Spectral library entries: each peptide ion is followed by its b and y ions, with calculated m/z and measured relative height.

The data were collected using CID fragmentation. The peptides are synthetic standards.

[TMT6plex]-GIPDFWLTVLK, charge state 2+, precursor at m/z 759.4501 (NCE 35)
260.197	8 [y2]
287.192	11 [b1]
359.265	8 [y3]
380.242	2 [y6++]
400.276	34 [b2]
460.313	13 [y4]
497.328	3 [b3]
559.816	3 [y9++]
573.397	8 [y5]
612.355	100 [b4]
616.358	6 [y10++]
906.545	29 [y7]
945.503	53 [b6]
1021.572	2 [y8]
1058.587	24 [b7]
1118.625	23 [y9]
1159.635	18 [b8]
1231.708	3 [y10]
1258.703	19 [b9]
1371.787	11 [b10]

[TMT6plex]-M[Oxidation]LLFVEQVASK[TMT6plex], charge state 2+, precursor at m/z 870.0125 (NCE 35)
376.276	32 [y1]
377.206	24 [b1]
445.761	2 [y6++]
463.308	55 [y2]
490.290	23 [b2]
495.295	13 [y7++]
534.345	79 [y3]
603.374	54 [b3]
633.413	36 [y4]
750.442	47 [b4]
761.472	62 [y5]
849.511	47 [b5]
890.514	82 [y6]
978.553	30 [b6]
989.583	64 [y7]
1106.612	22 [b7]
1136.651	100 [y8]
1205.680	32 [b8]
1249.735	39 [y9]
1276.717	24 [b9]
1362.819	35 [y10]
1363.749	30 [b10]

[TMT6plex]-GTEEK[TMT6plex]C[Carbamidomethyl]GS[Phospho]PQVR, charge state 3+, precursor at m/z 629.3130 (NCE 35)
274.187	4 [y2]
388.239	2 [b2]
402.246	2 [y3]
442.178	1 [y7++]
499.299	100 [y4]
502.295	6 [b5++]
517.282	7 [b3]
582.310	10 [b6++]
610.821	10 [b7++]
620.807	11 [y8++]
646.325	36 [b4]
666.297	3 [y5]
685.328	3 [y9++]
694.320	6 [b8++]
723.319	2 [y6]
742.846	3 [b9++]
749.850	2 [y10++]
800.374	3 [y11++]
806.876	25 [b10++]
856.410	21 [b11++]
883.349	2 [y7]

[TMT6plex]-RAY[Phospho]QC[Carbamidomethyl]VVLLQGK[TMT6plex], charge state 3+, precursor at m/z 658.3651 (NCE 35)
281.182	2 [y3++]
337.724	2 [y4++]
376.276	22 [y1]
386.271	2 [b1]
394.266	1 [y5++]
414.702	2 [b4++]
433.297	71 [y2]
443.800	3 [y6++]
457.308	1 [b2]
493.334	1 [y7++]
494.717	6 [b5++]
544.252	38 [b6++]
561.356	63 [y3]
573.349	5 [y8++]
593.786	76 [b7++]
637.379	30 [y9++]
650.328	48 [b8++]
674.440	24 [y4]
706.870	47 [b9++]
770.899	100 [b10++]
787.524	13 [y5]
799.410	19 [b11++]
828.397	2 [b4]
886.592	5 [y6]
988.427	1 [b5]
1087.496	4 [b6]
1186.564	5 [b7]
1299.648	3 [b8]

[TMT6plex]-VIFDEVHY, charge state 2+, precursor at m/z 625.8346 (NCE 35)
319.140	28 [y2]
329.239	3 [b1]
418.208	12 [y3]
442.323	3 [b2]
535.298	100 [b7++]
547.251	9 [y4]
589.391	3 [b3]
704.418	26 [b4]
809.346	1 [y6]
833.461	42 [b5]
922.430	3 [y7]
932.529	98 [b6]

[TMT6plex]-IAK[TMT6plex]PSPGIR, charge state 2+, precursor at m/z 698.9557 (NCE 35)
288.203	1 [y2]
313.685	3 [y6++]
343.254	27 [b1]
345.224	6 [y3]
414.291	18 [b2]
434.805	1 [b4++]
442.277	21 [y4]
478.321	15 [b5++]
492.314	10 [y7++]
527.832	25 [y8++]
529.309	4 [y5]
555.358	25 [b7++]
611.900	59 [b8++]
626.362	100 [y6]
771.549	83 [b3]
868.602	2 [b4]
955.634	18 [b5]
983.620	21 [y7]
1054.657	72 [y8]
1109.708	6 [b7]
1222.792	34 [b8]

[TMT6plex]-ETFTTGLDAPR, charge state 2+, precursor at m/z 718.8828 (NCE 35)
272.172	4 [y2]
343.209	65 [y3]
359.213	10 [b1]
458.236	2 [y4]
460.260	7 [b2]
607.329	8 [b3]
628.341	5 [y6]
708.377	5 [b4]
729.389	4 [y7]
809.424	6 [b5]
830.437	8 [y8]
866.446	7 [b6]
977.505	8 [y9]
979.530	8 [b7]
1078.553	16 [y10]
1094.557	100 [b8]
1165.594	16 [b9]
1262.647	2 [b10]

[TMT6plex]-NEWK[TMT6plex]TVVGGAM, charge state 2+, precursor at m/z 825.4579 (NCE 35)
344.213	5 [b1]
434.207	2 [y5]
473.256	16 [b2]
533.275	1 [y6]
559.324	38 [b5++]
608.858	100 [b6++]
634.323	2 [y7]
658.392	73 [b7++]
659.335	38 [b3]
686.903	33 [b8++]
715.414	86 [b9++]
750.932	73 [b10++]
991.581	9 [y8]
1016.593	8 [b4]
1117.641	4 [b5]
1177.660	16 [y9]
1216.709	7 [b6]
1306.703	5 [y10]
1315.777	2 [b7]

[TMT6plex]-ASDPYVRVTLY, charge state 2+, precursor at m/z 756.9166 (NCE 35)
301.207	4 [b1]
388.239	3 [b2]
503.266	81 [b3]
509.780	3 [b7++]
559.314	1 [b8++]
600.319	1 [b4]
609.838	5 [b9++]
651.382	4 [y5]
666.380	17 [b10++]
763.382	3 [b5]
862.451	3 [b6]
1010.567	100 [y8]
1212.626	3 [y10]

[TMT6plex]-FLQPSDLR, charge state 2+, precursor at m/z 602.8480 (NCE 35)
175.119	2 [y1]
288.203	69 [y2]
377.239	5 [b1]
490.262	7 [y4]
587.315	4 [y5]
618.381	18 [b3]
715.434	2 [b4]
802.466	1 [b5]
828.457	5 [y7]
917.493	100 [b6]
1030.577	2 [b7]

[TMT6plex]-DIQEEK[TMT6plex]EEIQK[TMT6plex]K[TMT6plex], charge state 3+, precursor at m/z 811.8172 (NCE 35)
345.197	45 [b1]
367.270	5 [y2++]
376.276	36 [y1]
431.300	14 [y3++]
458.281	18 [b2]
487.842	45 [y4++]
552.363	27 [y5++]
586.340	27 [b3]
601.345	23 [b6++]
616.884	23 [y6++]
665.866	27 [b7++]
715.382	45 [b4]
730.388	100 [b8++]
733.534	32 [y2]
786.930	55 [b9++]
795.513	91 [y7++]
844.425	59 [b5]
850.959	45 [b10++]
860.035	68 [y8++]
861.592	50 [y3]
924.556	27 [y9++]
974.676	45 [y4]
988.585	27 [y10++]
1029.588	55 [b11++]
1045.127	73 [y11++]
1103.719	41 [y5]
1201.683	9 [b6]
1232.761	18 [y6]
1330.725	14 [b7]
1459.768	23 [b8]
1572.852	9 [b9]